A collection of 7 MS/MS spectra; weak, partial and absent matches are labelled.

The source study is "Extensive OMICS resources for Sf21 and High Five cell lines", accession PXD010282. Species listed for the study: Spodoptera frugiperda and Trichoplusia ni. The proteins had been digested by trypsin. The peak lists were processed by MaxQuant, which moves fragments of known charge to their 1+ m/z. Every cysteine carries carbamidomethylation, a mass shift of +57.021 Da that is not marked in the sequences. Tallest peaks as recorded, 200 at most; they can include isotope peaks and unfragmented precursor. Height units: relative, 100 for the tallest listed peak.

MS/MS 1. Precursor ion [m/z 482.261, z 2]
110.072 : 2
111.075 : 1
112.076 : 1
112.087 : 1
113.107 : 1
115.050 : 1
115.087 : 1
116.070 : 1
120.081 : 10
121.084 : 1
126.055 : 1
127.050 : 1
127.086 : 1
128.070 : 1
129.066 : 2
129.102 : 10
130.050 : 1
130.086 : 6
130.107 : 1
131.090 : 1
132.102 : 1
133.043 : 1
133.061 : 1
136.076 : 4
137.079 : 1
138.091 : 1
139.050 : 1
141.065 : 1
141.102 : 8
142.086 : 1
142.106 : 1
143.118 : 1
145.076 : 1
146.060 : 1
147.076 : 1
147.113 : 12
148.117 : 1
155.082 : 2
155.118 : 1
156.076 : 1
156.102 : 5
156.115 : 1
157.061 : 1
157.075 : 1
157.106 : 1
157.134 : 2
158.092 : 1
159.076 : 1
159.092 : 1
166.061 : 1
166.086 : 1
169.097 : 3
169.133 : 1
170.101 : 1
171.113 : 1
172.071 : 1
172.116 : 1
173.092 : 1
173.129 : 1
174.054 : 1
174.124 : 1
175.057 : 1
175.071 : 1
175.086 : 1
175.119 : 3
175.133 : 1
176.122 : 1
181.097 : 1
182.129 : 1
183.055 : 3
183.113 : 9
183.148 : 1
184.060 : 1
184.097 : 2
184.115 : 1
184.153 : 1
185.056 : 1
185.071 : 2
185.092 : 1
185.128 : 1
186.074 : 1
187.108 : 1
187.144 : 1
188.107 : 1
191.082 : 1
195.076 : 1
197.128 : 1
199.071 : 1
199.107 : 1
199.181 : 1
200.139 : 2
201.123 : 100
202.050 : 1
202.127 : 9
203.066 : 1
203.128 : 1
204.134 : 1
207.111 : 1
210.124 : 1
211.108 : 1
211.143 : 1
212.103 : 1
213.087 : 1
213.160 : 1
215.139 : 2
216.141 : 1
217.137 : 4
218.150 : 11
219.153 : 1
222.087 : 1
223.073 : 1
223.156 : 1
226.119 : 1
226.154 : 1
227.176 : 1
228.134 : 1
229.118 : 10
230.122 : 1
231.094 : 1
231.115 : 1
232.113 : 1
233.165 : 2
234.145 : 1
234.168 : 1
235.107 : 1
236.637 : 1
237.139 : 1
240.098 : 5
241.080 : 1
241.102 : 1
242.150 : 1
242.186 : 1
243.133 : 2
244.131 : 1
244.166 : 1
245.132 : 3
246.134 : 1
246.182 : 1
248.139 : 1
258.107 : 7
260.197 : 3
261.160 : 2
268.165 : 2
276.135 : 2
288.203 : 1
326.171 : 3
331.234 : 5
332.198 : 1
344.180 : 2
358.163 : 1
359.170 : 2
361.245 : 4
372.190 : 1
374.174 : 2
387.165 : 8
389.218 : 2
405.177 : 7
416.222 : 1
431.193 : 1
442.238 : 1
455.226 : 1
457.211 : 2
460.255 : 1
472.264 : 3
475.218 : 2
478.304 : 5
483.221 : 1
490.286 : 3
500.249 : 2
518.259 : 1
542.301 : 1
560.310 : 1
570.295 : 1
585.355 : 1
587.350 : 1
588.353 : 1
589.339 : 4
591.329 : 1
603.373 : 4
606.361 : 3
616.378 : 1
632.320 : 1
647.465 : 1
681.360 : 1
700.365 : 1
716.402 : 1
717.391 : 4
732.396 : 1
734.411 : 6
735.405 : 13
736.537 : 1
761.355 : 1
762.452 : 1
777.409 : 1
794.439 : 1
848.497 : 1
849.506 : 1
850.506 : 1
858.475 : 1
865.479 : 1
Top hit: DLEQFIAK
Estimated probability: 0.95
Alternative assignments: n/a
Calculated mass: 962.5073 Da; Backbone bonds with an ion: 6 of 7; Order not fixed by the main ion series: D1-L2
Identified fragments: 120.081 imm(F), 121.084 imm(F) isotope, 129.102 y1-H2O, 130.086 y1-NH3, 130.107 y1-H2O isotope, 131.090 y1-NH3 isotope, 147.113 y1, 148.117 y1 isotope, 157.134 IA-CO internal, 185.128 IA internal, 200.139 y2-H2O, 201.123 a2, 202.127 a2 isotope, 203.128 a2 2nd isotope, 211.108 b2-H2O, 215.139 LE-CO internal, 216.141 LE-CO internal isotope, 218.150 y2, 219.153 y2 isotope, 229.118 b2, 230.122 b2 isotope, 233.165 FI-CO internal, 234.168 FI-CO internal isotope, 240.098 EQ-H2O internal, 241.102 EQ-H2O internal isotope, 243.133 LE internal, 248.139 QF-CO internal, 258.107 EQ internal, 261.160 FI internal, 276.135 QF internal, 331.234 y3, 332.198 FIA internal, 358.163 b3, 387.165 EQF-H2O internal, 389.218 QFI internal, 405.177 EQF internal, 460.255 QFIA internal, 478.304 y4, 518.259 LEQF internal, 589.339 y5-NH3, 606.361 y5, 717.391 y6-H2O, 735.405 y6

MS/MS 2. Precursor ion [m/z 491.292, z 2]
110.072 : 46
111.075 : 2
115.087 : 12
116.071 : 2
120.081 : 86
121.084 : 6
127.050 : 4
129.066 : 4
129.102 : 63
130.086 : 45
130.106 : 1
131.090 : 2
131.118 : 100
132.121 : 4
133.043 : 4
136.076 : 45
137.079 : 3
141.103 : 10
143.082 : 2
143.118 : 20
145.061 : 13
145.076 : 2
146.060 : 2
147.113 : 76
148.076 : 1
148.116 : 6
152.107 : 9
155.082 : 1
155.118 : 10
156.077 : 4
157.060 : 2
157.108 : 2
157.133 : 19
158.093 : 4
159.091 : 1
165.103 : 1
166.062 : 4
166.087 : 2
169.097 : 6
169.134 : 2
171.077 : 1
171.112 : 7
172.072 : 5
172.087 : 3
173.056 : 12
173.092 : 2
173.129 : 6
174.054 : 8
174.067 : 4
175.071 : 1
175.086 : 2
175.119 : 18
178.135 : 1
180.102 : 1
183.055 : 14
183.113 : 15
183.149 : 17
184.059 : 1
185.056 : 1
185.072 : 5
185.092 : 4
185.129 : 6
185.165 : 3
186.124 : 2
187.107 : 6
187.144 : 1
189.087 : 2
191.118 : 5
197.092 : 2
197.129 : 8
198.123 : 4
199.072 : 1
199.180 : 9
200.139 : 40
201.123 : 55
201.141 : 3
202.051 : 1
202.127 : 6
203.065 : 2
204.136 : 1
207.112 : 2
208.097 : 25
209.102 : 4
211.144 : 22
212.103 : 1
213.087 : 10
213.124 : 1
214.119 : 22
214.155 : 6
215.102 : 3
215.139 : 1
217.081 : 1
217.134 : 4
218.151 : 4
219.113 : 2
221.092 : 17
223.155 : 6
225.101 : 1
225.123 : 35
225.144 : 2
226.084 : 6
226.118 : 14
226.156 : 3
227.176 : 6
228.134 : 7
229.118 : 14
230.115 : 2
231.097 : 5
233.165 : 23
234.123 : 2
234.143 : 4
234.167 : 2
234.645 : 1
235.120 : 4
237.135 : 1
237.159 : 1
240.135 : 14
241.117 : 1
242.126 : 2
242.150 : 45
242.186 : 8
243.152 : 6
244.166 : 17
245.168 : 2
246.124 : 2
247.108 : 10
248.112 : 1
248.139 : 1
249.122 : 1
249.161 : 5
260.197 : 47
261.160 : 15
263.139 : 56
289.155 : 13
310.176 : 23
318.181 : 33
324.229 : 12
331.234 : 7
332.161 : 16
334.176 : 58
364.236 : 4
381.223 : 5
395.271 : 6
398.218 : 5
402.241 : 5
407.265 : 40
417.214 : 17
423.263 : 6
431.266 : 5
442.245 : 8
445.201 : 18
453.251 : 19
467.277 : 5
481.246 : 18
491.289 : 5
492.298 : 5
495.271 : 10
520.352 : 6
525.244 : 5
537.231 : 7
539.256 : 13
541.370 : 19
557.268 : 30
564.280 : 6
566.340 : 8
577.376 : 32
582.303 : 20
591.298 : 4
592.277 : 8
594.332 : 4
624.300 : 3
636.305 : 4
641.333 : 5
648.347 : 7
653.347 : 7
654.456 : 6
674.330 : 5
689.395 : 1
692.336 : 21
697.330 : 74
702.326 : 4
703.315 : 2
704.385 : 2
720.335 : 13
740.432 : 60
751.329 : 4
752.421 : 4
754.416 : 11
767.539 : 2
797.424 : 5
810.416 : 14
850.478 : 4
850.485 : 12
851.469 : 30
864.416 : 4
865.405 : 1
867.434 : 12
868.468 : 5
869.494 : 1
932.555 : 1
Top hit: LQYGLFLK
Estimated probability: 0.95
Alternative assignments: n/a
Calculated mass: 980.5695 Da; Backbone bonds with an ion: 6 of 7; Order not fixed by the main ion series: L1-Q2
Identified fragments: 120.081 imm(F), 121.084 imm(F) isotope, 129.102 y1-H2O, 130.086 y1-NH3, 130.106 y1-H2O isotope, 131.090 y1-NH3 isotope, 136.076 imm(Y), 137.079 imm(Y) isotope, 147.113 y1, 148.116 y1 isotope, 214.155 a2, 225.123 b2-NH3, 242.150 b2, 242.186 y2-H2O, 243.152 b2 isotope, 260.197 y2, 318.181 GLF internal, 334.176 YGL internal, 407.265 y3, 431.266 GLFL internal, 481.246 YGLF internal, 491.289 precursor++, 520.352 y4, 577.376 y5, 740.432 y6, 851.469 y7-NH3

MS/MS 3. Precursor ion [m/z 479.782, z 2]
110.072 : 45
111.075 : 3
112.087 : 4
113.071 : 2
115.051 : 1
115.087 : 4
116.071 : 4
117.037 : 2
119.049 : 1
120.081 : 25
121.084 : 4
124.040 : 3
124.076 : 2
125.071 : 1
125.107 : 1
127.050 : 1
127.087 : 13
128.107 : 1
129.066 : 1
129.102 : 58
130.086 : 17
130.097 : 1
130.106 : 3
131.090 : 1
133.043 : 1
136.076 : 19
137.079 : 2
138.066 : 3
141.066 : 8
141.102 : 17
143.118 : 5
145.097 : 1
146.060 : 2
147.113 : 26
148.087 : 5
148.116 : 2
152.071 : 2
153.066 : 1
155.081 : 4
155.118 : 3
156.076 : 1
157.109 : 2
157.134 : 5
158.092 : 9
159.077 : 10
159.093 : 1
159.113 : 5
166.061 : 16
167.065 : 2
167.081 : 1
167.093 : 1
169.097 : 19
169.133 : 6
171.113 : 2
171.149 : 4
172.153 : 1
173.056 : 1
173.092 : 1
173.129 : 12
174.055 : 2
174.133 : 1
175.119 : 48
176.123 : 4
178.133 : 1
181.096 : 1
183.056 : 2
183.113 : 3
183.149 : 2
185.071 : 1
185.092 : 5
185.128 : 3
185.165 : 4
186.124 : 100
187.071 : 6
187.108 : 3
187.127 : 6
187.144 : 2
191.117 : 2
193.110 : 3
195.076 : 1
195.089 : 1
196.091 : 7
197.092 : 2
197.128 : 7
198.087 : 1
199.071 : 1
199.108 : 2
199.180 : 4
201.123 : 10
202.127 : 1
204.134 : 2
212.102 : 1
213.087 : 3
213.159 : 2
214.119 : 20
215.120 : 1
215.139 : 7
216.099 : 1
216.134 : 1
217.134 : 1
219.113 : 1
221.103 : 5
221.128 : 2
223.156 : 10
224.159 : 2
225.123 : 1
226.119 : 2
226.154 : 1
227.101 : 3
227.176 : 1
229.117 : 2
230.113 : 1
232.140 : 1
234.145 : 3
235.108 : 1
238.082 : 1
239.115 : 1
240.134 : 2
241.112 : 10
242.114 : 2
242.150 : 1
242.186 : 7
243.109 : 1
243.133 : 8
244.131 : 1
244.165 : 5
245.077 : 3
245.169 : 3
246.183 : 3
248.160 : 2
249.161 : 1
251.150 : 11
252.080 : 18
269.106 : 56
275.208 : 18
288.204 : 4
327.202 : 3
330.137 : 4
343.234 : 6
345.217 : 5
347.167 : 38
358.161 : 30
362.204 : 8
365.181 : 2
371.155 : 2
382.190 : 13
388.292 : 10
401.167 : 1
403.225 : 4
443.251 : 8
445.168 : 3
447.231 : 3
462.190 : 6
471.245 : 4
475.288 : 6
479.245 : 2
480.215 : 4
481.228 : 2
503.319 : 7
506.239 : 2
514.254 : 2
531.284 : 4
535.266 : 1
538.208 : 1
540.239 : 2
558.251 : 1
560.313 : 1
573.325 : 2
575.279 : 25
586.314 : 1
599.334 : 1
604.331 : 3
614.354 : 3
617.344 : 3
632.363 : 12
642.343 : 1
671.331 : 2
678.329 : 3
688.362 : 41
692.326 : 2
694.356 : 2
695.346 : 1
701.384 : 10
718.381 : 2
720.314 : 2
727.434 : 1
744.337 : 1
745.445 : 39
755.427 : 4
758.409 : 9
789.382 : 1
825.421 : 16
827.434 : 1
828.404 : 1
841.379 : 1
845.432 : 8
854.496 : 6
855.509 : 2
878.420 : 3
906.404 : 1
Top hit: NVLEDIKK
Estimated probability: 0.90
Alternative assignments: n/a
Calculated mass: 957.5495 Da; Backbone bonds with an ion: 6 of 7; Organism: Spodoptera frugiperda; Order not fixed by the main ion series: N1-V2
Identified fragments: 129.102 y1-H2O, 130.086 y1-NH3, 130.106 y1-H2O isotope, 131.090 y1-NH3 isotope, 147.113 y1, 148.116 y1 isotope, 186.124 a2, 187.127 a2 isotope, 214.119 b2, 215.120 b2 isotope, 275.208 y2, 327.202 b3, 358.161 LED internal, 388.292 y3, 471.245 LEDI internal, 503.319 y4, 614.354 y5-H2O, 632.363 y5, 727.434 y6-H2O, 745.445 y6

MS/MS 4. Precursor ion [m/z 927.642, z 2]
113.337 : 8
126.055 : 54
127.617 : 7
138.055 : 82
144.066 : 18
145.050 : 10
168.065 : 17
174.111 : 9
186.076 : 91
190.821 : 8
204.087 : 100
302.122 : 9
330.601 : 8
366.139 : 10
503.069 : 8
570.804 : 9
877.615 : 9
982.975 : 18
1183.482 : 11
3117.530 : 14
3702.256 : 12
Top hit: unidentified

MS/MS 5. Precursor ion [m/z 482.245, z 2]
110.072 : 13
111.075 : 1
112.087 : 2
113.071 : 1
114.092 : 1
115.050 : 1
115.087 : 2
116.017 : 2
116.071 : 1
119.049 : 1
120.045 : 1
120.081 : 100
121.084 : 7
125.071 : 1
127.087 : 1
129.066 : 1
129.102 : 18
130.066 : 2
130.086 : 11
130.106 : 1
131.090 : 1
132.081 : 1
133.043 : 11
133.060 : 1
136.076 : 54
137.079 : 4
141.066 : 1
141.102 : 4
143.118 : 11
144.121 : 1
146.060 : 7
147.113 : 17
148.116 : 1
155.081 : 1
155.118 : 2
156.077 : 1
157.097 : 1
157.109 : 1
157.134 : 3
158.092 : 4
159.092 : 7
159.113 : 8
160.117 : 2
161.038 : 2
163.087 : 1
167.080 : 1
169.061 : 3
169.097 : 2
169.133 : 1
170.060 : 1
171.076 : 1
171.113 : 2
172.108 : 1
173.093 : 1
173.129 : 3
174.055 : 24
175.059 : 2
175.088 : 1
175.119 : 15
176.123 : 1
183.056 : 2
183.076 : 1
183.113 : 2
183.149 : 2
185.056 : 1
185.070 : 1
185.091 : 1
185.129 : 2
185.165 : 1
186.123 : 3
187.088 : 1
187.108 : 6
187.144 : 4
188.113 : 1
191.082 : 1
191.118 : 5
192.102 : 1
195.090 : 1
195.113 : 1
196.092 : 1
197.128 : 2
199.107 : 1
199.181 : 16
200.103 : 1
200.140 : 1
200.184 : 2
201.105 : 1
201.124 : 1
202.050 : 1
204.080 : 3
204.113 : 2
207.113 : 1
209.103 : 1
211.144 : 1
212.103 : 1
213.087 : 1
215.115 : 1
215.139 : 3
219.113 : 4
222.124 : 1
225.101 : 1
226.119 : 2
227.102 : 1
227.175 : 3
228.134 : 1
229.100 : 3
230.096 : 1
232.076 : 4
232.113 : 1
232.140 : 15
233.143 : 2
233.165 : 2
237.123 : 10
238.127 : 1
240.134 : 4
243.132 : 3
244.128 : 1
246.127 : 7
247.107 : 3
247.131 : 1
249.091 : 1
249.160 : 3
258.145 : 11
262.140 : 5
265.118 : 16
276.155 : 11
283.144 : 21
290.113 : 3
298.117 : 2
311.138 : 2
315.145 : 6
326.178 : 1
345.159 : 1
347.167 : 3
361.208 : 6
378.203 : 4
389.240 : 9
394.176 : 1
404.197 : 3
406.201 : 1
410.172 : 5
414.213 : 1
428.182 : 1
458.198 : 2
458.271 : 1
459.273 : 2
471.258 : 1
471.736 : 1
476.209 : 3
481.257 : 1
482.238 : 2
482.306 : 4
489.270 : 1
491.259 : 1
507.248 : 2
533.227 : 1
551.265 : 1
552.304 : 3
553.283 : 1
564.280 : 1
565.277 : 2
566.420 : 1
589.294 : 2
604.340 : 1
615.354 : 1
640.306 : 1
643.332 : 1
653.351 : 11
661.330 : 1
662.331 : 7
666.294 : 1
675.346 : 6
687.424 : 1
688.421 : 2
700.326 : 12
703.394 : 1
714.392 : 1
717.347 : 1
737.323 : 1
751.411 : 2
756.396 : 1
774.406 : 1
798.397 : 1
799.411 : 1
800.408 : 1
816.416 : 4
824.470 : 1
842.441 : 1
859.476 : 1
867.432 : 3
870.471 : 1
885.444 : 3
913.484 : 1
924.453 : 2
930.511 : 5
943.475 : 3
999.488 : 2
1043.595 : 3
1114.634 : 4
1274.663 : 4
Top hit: FYTYLEK
Estimated probability: 0.95
Alternative assignments: n/a
Calculated mass: 962.4749 Da; Backbone bonds with an ion: 6 of 6; Order not fixed by the main ion series: none
Identified fragments: 120.081 imm(F), 121.084 imm(F) isotope, 129.102 y1-H2O, 130.086 y1-NH3, 130.106 y1-H2O isotope, 131.090 y1-NH3 isotope, 136.076 imm(Y), 137.079 imm(Y) isotope, 147.113 y1, 148.116 y1 isotope, 258.145 y2-H2O, 276.155 y2, 283.144 a2, 311.138 b2, 378.203 TYL internal, 389.240 y3, 394.176 b3-H2O, 406.201 YLE internal, 410.172 YTY-H2O internal, 428.182 YTY internal, 507.248 TYLE internal, 552.304 y4, 653.351 y5, 798.397 y6-H2O, 816.416 y6

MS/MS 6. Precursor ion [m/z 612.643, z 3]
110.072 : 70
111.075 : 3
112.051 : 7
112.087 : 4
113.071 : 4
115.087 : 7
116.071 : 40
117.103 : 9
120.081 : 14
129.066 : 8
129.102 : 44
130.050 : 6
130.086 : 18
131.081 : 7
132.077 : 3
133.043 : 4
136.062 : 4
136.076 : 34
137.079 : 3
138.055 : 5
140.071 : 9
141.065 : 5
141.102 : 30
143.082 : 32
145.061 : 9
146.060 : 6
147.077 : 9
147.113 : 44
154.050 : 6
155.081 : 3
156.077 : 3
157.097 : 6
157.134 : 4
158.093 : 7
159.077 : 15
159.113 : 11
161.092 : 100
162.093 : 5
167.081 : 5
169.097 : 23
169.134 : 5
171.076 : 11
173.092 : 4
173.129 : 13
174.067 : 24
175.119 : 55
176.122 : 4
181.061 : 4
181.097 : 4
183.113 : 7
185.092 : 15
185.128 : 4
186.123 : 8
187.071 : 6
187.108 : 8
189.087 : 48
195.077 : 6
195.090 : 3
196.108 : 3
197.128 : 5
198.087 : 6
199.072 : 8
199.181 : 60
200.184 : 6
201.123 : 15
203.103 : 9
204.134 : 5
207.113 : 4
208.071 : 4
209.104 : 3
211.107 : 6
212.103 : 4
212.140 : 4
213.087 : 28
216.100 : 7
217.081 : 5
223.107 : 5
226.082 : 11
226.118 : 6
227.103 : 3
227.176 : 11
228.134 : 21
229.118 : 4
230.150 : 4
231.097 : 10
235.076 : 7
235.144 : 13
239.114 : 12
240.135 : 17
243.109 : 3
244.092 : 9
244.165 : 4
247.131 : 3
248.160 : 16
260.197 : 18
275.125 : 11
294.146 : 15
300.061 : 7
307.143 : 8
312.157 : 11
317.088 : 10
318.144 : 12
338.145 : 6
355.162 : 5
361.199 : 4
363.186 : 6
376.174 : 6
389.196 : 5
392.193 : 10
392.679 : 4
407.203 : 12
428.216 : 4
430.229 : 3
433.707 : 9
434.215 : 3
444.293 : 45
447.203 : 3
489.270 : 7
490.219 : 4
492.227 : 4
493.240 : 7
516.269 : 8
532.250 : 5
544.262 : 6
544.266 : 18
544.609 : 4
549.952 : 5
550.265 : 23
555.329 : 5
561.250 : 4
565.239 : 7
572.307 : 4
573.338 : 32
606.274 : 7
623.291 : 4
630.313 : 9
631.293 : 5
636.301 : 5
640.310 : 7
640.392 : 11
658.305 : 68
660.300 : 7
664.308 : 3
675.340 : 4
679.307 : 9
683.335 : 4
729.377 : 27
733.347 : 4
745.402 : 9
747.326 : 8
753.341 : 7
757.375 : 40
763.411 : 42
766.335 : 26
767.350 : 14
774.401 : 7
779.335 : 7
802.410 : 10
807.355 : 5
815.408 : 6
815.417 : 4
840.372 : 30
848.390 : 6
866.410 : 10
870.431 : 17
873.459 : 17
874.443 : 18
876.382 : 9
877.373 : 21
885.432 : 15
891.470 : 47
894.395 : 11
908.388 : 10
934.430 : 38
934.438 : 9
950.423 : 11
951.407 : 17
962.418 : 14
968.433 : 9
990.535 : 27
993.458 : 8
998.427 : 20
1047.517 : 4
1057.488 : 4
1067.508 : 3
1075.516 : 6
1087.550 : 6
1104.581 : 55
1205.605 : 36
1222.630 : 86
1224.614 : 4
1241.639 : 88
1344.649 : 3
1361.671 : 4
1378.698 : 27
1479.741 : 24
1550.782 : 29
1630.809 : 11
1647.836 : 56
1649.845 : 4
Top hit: unidentified

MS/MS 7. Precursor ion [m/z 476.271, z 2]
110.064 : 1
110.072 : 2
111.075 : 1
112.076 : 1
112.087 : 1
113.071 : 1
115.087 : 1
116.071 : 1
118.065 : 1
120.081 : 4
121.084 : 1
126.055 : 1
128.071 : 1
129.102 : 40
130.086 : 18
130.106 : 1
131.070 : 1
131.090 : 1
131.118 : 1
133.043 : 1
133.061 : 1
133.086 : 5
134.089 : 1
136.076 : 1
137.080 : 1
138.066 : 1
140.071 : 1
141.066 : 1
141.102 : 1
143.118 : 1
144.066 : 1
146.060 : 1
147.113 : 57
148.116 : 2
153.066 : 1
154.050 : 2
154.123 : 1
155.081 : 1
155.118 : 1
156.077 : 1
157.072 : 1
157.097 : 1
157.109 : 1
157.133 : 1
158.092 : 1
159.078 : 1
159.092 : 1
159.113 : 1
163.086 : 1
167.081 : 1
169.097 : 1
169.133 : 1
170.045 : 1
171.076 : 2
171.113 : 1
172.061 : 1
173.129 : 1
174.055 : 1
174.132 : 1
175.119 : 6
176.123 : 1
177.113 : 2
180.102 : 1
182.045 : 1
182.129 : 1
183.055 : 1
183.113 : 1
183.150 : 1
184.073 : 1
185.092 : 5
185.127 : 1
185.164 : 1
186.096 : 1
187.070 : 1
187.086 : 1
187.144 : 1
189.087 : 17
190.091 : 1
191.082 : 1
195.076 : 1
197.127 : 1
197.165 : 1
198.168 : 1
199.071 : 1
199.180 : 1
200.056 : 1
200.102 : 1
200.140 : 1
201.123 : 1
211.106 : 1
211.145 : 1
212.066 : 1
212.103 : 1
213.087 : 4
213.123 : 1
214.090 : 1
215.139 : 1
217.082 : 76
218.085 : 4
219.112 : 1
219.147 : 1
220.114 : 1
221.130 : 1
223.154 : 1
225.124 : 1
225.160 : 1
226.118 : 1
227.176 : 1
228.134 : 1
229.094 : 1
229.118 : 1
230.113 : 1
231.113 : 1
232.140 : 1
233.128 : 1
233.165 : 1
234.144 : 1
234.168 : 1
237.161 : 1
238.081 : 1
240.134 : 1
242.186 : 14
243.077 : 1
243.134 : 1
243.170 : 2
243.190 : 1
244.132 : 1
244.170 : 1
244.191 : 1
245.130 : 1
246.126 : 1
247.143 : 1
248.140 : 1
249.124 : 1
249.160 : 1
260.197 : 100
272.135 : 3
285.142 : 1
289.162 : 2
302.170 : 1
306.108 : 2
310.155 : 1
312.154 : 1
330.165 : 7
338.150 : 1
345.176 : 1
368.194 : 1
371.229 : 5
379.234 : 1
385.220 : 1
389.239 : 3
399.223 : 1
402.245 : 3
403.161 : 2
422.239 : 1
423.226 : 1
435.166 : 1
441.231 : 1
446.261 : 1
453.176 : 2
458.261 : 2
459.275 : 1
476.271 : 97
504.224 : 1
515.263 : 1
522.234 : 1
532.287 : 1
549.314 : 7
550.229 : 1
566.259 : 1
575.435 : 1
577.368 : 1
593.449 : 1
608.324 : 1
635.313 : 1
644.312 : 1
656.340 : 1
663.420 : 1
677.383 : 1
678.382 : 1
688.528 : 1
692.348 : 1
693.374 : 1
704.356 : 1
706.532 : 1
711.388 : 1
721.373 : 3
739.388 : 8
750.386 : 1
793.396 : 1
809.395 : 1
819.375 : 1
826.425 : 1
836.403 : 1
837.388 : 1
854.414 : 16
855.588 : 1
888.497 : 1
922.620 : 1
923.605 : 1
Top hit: none found